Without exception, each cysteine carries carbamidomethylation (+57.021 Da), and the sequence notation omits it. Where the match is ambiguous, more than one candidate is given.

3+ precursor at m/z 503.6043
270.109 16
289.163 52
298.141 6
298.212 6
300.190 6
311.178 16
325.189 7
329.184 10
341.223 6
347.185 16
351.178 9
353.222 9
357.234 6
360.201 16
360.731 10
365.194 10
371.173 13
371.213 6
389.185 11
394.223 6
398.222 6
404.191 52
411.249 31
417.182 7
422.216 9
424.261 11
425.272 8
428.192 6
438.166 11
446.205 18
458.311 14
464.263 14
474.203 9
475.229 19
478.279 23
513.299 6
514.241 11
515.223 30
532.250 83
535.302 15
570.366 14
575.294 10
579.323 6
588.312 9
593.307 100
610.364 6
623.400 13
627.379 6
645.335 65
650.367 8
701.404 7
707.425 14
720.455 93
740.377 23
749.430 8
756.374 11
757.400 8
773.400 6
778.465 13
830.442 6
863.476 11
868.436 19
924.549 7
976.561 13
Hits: {"VSEGPDGFPLVHVR": "90%"}
Share of listed intensity explained: 15%
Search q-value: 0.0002
Protein: Uncharacterized protein (LOC123427074, A0A287EZQ9)
Organism: Hordeum vulgare
Residues the ladder does not order: V1-D6, G7-F8, L10-V11, H12-R14
Fragment ions: 411.25 y3, 623.40 y5, 720.46 y6, 360.73 y6^2+, 924.55 y8, 394.22 y3-17, 298.14 b3-18

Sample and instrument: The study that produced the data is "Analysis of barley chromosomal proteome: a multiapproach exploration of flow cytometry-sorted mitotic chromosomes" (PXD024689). Material from Hordeum vulgare was analysed. Conditions of this sample: strain: Morex. Protease used: trypsin. MS instrument: maXis.